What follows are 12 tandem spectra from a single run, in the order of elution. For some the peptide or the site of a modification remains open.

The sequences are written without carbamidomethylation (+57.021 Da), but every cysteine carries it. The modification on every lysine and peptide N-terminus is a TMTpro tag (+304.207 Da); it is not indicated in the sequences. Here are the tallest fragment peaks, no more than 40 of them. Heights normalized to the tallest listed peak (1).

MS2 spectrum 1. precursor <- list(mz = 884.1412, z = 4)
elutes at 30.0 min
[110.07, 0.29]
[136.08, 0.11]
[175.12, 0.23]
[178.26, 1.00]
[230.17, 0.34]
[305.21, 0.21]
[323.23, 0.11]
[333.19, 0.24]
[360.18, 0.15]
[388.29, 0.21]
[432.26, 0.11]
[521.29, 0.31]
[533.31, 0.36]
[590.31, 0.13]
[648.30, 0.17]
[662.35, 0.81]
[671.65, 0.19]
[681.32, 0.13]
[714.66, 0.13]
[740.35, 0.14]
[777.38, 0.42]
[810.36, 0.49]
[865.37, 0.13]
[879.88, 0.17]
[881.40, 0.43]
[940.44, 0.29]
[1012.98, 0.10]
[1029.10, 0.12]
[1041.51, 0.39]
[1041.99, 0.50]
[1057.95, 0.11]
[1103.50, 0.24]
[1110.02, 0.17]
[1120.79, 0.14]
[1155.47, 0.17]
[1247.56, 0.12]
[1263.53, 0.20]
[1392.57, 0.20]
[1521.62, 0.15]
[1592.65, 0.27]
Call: SECEACNCHGKAEECYYDETVASR
ID confidence: 0.99
Competing matches: none
Ion assignments:
110.07	immonium H
136.08	immonium Y
175.12	y1
305.21	whole tag
333.19	y3
432.26	y4
521.29	b2
533.31	y5
662.35	y6
671.65	b12^3
681.32	b3
714.66	b13^3
740.35	y16^3
777.38	y7
810.36	b4
865.37	b16^3
879.88	parent-NH3^4
881.40	b5
940.44	y8
1012.98	y14^2
1103.50	y9
1110.02	y16^2
1155.47	b7
1263.53	y10
1392.57	y11
1521.62	y12
1592.65	y13

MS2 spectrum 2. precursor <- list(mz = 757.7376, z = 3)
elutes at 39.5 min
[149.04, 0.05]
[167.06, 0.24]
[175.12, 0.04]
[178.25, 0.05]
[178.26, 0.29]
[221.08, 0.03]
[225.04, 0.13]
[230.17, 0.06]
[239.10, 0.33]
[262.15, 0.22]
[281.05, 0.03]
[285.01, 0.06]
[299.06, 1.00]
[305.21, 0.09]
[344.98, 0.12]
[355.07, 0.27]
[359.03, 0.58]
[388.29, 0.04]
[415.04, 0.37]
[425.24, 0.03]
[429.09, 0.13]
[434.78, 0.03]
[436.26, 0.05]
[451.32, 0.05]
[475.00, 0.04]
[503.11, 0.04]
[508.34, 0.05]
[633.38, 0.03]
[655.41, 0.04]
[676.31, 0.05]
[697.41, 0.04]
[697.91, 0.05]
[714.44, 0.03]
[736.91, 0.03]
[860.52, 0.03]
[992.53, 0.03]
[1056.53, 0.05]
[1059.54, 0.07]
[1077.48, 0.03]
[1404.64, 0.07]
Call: MKPTQAQMAPAMDSR
ID confidence: 0.90
Competing matches: none
Ion assignments:
175.12	y1
262.15	y2
305.21	whole tag
434.78	b2^2
436.26	b1
633.38	b6^2
676.31	y6
697.41	b7^2
697.91	b7^2+i
1077.48	y10

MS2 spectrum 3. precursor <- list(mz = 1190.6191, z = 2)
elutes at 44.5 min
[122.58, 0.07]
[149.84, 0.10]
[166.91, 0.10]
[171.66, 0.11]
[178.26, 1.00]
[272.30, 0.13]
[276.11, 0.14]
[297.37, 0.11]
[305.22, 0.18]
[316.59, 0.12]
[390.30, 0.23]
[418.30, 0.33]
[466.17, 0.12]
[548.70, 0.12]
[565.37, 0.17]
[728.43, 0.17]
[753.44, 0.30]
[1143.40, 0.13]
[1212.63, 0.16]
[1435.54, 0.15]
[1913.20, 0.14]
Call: IFYNQQNHYDGSTGK
ID confidence: 0.90
Competing matches: none
Ion assignments:
305.22	whole tag
390.30	a1
418.30	b1
565.37	b2
728.43	b3
753.44	y5
1212.63	b7

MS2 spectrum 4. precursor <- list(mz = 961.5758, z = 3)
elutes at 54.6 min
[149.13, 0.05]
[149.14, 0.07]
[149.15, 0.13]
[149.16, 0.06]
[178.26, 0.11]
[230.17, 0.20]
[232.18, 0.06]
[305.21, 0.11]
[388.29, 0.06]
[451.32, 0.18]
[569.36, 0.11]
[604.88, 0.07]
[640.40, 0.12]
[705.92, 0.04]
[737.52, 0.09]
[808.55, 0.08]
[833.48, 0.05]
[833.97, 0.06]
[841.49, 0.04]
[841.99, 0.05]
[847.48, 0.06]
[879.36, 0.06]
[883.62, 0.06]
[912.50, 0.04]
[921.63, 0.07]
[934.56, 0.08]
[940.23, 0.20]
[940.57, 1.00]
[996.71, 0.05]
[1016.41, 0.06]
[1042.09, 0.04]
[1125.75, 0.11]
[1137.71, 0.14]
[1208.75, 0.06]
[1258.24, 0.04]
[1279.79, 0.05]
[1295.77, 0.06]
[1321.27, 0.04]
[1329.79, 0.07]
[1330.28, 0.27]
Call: KAITDAAMM[+15.9949]AEELKK
ID confidence: 0.65
Competing matches: KAITDAAM[+15.9949]MAEELKK - 0.25
The doubt is over which residue is modified.
Ion assignments under the best match:
305.21	whole tag
451.32	y1
569.36	b5^2
604.88	b6^2
640.40	b7^2
705.92	b8^2
737.52	b1
808.55	b2
883.62	y2
921.63	b3
940.23	parent-CH4SO^3
996.71	y3
1125.75	y4
1137.71	b5
1208.75	b6
1279.79	b7

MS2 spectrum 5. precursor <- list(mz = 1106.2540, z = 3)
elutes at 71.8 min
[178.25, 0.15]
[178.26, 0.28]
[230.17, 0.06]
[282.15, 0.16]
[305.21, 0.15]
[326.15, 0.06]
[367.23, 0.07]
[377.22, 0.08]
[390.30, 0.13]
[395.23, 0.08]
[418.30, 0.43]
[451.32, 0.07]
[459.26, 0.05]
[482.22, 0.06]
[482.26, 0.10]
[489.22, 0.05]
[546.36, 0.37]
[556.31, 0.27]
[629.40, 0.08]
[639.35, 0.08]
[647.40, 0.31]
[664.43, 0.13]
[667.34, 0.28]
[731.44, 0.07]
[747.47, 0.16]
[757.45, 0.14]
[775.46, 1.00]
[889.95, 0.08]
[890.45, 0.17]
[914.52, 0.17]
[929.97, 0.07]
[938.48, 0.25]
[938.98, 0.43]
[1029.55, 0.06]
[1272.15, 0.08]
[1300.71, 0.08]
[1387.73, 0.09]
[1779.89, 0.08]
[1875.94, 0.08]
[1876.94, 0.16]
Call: LQTQPPSLSGQPPMYSGTLDCFRK
ID confidence: 0.90
Competing matches: none
Ion assignments:
282.15	PPS internal
305.21	whole tag
326.15	PPM internal
390.30	a1
395.23	PPSL internal
418.30	b1
451.32	y1
482.26	PPSLS internal
489.22	PPMY internal
546.36	b2
629.40	b3-H2O
647.40	b3
747.47	a4
757.45	b4-H2O
775.46	b4
889.95	y12^2
914.52	y4
929.97	y13-NH3^2
938.48	y13^2
938.98	y13^2+i
1029.55	y5
1300.71	y8
1387.73	y9
1875.94	y13
1876.94	y13+i

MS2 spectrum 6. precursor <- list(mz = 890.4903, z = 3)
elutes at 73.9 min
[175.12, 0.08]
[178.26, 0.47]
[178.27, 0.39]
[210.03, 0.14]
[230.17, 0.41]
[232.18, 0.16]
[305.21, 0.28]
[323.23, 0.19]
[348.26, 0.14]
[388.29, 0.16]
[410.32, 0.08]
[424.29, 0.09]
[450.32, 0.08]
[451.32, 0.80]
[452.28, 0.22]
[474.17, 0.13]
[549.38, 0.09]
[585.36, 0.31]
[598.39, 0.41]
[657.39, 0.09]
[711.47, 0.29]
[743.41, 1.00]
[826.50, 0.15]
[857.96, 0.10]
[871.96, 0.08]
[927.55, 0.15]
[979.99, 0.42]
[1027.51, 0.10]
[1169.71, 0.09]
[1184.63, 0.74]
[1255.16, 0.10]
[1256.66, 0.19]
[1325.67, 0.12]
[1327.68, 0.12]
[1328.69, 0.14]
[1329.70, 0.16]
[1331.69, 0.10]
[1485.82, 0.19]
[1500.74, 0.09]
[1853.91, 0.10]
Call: FLKGDGSGDPCTDLFK
ID confidence: 0.99
Competing matches: none
Ion assignments:
305.21	whole tag
424.29	a1
451.32	y1
452.28	b1
474.17	DPCT internal
585.36	b5^2
598.39	y2
657.39	b7^2
711.47	y3
743.41	b9^2
826.50	y4
871.96	b11^2
927.55	y5
979.99	b13^2
1169.71	b5
1184.63	y7
1485.82	b9
1500.74	y11

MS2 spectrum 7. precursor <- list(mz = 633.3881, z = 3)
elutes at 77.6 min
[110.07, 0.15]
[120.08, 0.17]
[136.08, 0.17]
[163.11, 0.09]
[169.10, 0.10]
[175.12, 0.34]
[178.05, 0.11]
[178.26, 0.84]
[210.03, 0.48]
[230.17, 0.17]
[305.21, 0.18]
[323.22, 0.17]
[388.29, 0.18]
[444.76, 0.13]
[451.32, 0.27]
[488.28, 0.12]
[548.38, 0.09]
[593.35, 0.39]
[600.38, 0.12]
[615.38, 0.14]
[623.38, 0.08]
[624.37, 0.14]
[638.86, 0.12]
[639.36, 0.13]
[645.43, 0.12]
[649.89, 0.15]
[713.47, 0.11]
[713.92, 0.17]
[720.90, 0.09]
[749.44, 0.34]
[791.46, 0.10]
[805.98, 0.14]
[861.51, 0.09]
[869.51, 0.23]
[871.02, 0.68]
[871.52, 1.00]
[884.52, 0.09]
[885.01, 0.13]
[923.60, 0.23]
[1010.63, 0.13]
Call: RLQGESPLLQALIR
ID confidence: 0.99
Competing matches: none
Ion assignments:
175.12	y1
305.21	whole tag
444.76	b5^2
488.28	b6^2
593.35	b8^2
600.38	y5
649.89	b9^2
713.47	y6
713.92	b10^2
749.44	b11^2
805.98	b12^2
923.60	y8
1010.63	y9

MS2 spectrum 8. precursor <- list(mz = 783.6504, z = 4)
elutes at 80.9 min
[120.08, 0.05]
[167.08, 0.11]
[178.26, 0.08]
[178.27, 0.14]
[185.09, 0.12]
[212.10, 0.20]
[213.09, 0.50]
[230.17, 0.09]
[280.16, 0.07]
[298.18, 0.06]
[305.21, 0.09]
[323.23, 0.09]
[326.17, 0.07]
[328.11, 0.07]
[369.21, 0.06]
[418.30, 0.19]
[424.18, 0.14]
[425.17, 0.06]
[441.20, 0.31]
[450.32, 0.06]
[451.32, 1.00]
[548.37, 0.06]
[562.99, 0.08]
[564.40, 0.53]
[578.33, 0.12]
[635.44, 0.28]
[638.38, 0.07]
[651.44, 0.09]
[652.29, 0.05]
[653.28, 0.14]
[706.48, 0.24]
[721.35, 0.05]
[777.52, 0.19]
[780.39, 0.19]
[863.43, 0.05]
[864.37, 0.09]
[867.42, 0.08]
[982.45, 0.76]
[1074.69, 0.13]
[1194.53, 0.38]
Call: LCSDSDPDPDLDPNPDPSLAAALK
ID confidence: 0.99
Competing matches: none
Ion assignments:
167.08	PS-H2O internal
185.09	PS internal
212.10	PN internal
213.09	DP internal
280.16	PSL-H2O internal
298.18	PSL internal
305.21	whole tag
326.17	PDL internal
328.11	DPD internal
369.21	PSLA internal
418.30	b1
424.18	DPNP internal
425.17	DPDP internal
441.20	DPDL internal
451.32	y1
564.40	y2
578.33	b2
635.44	y3
652.29	PDLDPN internal
653.28	PDPDLD internal
706.48	y4
777.52	y5
780.39	b4
867.42	b5
982.45	b6
1074.69	y8
1194.53	b8

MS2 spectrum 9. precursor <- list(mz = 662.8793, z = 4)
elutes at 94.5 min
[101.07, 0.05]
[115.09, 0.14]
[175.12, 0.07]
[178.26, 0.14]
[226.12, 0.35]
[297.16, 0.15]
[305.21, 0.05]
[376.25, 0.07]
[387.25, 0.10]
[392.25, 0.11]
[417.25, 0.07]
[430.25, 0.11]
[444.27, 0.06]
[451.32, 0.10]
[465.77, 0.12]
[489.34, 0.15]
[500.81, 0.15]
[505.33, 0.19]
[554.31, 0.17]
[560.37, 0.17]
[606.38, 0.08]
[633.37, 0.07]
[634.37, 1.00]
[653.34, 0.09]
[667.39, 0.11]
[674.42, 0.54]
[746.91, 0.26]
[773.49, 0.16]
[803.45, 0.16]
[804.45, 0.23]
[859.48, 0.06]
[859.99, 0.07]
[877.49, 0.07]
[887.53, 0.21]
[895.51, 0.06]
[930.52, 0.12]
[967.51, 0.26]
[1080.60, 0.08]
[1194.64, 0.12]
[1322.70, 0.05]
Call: SLEPQALLGLQNLYHLHLER
ID confidence: 0.99
Competing matches: none
Ion assignments:
101.07	immonium Q
175.12	y1
226.12	PQ internal
297.16	PQA internal
305.21	whole tag
392.25	b1
417.25	y3
505.33	b2
554.31	y4
606.38	a3
634.37	b3
653.34	y10-NH3^2
667.39	y5
746.91	y12^2
803.45	y13^2
804.45	y6
859.48	b5
859.99	y14^2
895.51	y15^2
930.52	b6
967.51	y7
1080.60	y8
1194.64	y9
1322.70	y10

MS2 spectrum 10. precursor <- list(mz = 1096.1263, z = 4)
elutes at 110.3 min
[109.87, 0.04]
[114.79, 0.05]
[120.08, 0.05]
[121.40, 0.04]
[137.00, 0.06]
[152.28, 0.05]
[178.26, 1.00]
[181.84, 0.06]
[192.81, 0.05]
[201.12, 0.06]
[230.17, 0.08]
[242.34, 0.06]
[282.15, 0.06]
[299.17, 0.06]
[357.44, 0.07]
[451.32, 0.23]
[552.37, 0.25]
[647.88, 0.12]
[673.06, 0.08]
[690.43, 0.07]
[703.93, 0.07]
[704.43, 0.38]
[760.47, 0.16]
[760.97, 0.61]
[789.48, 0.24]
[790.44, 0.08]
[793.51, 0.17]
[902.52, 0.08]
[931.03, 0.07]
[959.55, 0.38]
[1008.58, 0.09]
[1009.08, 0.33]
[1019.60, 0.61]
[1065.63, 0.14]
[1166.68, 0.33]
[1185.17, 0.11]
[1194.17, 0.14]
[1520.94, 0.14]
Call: IKQDSNLIGPEGGVLSSTVVSQVQAVFPEGALTK
ID confidence: 0.90
Competing matches: none
Ion assignments:
120.08	immonium F
201.12	LS internal
299.17	VQA internal
451.32	y1
552.37	y2
647.88	b6^2
704.43	b7^2
760.97	b8^2
789.48	b9^2
793.51	y5
902.52	b11^2
959.55	b13^2
1009.08	b14^2
1019.60	y7
1065.63	b15^2
1166.68	y8
1194.17	b18-H2O^2
1520.94	b8

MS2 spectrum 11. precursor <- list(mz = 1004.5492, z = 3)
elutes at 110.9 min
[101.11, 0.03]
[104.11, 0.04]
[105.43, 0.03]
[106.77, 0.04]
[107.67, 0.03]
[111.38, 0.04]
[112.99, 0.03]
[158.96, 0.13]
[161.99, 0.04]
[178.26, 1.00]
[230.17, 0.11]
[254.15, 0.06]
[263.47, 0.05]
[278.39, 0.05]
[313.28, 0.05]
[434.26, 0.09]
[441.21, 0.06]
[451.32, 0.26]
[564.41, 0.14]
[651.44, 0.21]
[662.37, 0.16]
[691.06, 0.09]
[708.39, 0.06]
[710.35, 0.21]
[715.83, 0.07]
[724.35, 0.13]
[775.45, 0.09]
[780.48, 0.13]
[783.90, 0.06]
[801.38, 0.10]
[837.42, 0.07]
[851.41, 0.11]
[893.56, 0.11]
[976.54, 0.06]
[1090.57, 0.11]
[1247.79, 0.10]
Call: ELDLSNNCM[+15.9949]GGPGVLQLLESLK
ID confidence: 0.90
Competing matches: none
Ion assignments:
254.15	PGV internal
434.26	b1
451.32	y1
564.41	y2
651.44	y3
662.37	b3
775.45	b4
780.48	y4
893.56	y5
976.54	b6
1090.57	b7
1247.79	y8

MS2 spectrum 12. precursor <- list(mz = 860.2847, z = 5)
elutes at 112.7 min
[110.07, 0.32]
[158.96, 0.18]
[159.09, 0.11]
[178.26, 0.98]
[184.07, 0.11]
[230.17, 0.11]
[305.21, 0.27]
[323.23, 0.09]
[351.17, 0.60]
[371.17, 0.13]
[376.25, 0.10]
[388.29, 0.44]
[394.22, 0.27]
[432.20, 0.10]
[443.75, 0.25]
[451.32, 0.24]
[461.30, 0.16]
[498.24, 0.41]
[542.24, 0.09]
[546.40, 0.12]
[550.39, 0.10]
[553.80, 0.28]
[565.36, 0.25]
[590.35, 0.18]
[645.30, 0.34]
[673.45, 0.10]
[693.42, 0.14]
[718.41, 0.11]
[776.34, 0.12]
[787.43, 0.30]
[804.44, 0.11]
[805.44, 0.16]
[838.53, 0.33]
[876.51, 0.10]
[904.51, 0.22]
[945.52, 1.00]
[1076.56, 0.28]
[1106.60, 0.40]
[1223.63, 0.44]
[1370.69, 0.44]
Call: AVDQSVLLLKPESELSPSWIYNLPGMQQNK
ID confidence: 0.90
Competing matches: none
Ion assignments:
159.09	immonium W
305.21	whole tag
371.17	PSW internal
376.25	b1
451.32	y1
542.24	PGMQQ internal
553.80	y7^2
565.36	y2
590.35	b3
693.42	y3
718.41	b4
787.43	b5-H2O
804.44	y4-NH3
805.44	b5
838.53	b10^2
876.51	a6
904.51	b6
1106.60	y7

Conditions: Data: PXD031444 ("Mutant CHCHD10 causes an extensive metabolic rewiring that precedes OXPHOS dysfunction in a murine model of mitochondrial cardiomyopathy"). Species sampled: Mus musculus. Conditions of this sample: material: heart. The sample was digested using trypsin. Recorded with HCD fragmentation (instrument: Orbitrap Fusion Lumos).